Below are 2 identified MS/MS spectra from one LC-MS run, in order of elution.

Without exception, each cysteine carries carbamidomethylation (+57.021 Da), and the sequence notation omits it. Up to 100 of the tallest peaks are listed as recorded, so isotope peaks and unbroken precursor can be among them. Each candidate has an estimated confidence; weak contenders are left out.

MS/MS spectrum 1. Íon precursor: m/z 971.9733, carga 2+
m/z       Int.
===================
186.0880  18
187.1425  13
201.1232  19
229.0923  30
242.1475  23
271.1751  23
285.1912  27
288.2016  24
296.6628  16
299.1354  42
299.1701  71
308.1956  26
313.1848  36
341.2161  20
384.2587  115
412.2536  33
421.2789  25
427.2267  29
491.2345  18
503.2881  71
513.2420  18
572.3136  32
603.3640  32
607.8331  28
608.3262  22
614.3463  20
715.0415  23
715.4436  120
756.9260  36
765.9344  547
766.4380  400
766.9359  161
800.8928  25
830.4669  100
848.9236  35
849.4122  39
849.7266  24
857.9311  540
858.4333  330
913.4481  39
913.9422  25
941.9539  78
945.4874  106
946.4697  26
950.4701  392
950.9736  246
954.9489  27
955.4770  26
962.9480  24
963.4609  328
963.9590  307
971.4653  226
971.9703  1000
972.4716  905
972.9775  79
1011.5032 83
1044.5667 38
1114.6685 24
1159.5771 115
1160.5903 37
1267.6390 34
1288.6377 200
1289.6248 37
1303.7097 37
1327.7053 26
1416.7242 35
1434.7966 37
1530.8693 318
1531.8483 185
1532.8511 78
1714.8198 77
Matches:
#1 (carb)-GQPSNKEDVDDLVSQLR [99%]
Peak assignments:
971.9703 → parent 2+
972.4716 → parent 2+ isotope
857.9311 → y15 2+
858.4333 → y15 2+ isotope
963.4609 → parent-NH3 2+
963.9590 → parent-NH3 2+ isotope
1288.6377 → y11
715.4436 → y6
1159.5771 → y10
945.4874 → y8
830.4669 → y7
972.9775 → parent 2+ 2nd isotope
503.2881 → y4
299.1354 → PSN internal
849.4122 → y15-NH3 2+
913.4481 → y16-NH3 2+
1044.5667 → y9
1160.5903 → y10 isotope
848.9236 → y15-H2O 2+
1416.7242 → y12
229.0923 → b2
427.2267 → PSNK internal
800.8928 → y14-NH3 2+
913.9422 → y16-NH3 2+ isotope
288.2016 → y2
242.1475 → QL internal
271.1751 → y2-NH3

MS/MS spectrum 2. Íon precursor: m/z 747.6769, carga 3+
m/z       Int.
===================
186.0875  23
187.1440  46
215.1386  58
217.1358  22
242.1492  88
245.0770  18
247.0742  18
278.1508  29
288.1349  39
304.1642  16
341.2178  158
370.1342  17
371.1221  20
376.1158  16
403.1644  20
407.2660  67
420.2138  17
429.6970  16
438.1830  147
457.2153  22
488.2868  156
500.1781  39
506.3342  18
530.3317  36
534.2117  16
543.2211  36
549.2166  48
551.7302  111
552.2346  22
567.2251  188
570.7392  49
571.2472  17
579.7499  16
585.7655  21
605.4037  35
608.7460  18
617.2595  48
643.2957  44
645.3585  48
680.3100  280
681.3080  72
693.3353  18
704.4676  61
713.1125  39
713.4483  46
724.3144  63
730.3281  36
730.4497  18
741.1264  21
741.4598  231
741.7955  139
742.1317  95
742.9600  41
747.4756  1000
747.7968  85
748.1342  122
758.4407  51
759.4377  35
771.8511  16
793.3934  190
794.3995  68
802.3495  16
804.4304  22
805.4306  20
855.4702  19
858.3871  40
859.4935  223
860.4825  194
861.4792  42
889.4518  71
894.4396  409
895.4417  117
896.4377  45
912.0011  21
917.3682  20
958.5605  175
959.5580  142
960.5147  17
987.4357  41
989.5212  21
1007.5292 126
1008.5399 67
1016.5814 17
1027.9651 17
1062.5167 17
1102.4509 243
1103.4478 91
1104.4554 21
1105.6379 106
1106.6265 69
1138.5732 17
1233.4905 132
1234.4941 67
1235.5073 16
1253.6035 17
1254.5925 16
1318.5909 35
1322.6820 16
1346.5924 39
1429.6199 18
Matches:
#1 GQDRWSQEDMLTLLECMK via the M+1 peak [90%]
Peak assignments:
894.4396 → y7
680.3100 → y5
1102.4509 → b9
793.3934 → y6
567.2251 → y4
438.1830 → y3
1233.4905 → b10
1007.5292 → y8
895.4417 → y7 isotope
551.7302 → b9 2+
1103.4478 → b9 isotope
681.3080 → y5 isotope
794.3995 → y6 isotope
1234.4941 → b10 isotope
1008.5399 → y8 isotope
724.3144 → b12 2+
215.1386 → LT internal
617.2595 → b10 2+
549.2166 → y4-H2O
187.1440 → LT-CO internal
896.4377 → y7 2nd isotope
643.2957 → b5
987.4357 → b8
858.3871 → b7
1346.5924 → b11
730.3281 → b6
543.2211 → b9-NH3 2+
1318.5909 → a11
278.1508 → y2
186.0875 → b2
457.2153 → b4
552.2346 → b9 2+ isotope
989.5212 → y8-H2O
1104.4554 → b9 2nd isotope
403.1644 → LEC internal
608.7460 → b10-NH3 2+
245.0770 → ED internal
1429.6199 → b12-H2O
247.0742 → DM internal
1138.5732 → y9
1027.9651 → y16 2+
1253.6035 → y10
771.8511 → b13-H2O 2+
376.1158 → EDM internal
429.6970 → b7 2+
1235.5073 → b10 2nd isotope

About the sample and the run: Species of origin: Homo sapiens. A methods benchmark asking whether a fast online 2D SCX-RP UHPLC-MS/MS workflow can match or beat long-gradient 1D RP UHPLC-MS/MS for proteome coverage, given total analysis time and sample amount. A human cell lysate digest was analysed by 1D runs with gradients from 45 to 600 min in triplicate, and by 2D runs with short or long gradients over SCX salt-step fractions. Digested with trypsin. Acquired with HCD fragmentation.